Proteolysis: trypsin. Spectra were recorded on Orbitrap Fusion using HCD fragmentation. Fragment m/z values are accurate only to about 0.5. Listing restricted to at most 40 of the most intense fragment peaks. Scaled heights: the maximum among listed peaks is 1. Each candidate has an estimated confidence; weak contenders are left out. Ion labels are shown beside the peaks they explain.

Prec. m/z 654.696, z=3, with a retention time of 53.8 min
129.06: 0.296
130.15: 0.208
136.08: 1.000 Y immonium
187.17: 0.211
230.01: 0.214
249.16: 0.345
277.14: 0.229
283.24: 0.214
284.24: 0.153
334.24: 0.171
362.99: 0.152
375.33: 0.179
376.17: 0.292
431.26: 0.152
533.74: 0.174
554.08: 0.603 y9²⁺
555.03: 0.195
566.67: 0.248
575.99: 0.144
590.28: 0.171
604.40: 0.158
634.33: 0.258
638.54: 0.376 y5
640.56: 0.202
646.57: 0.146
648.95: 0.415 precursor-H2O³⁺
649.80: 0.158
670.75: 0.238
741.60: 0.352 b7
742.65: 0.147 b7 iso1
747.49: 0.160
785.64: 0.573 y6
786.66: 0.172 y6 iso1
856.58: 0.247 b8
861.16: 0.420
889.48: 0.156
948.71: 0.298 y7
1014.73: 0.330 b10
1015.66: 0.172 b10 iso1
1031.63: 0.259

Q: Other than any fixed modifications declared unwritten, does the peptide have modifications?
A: No, none.

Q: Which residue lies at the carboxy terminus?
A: Lysine (K).

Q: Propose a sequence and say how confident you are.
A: IRLVSTADTGYFYVTKK (0.99)

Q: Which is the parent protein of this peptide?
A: Large ribosomal subunit protein bL33 (rpmG, A9W3L4), residues 9 to 25.

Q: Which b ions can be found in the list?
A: b7, b8 and b10.

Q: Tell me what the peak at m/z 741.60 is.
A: The signal at m/z 741.60 is annotated b7: the first 7 residues (IRLVSTA), charge 1+.

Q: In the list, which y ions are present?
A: y5, y6, y7 and y9.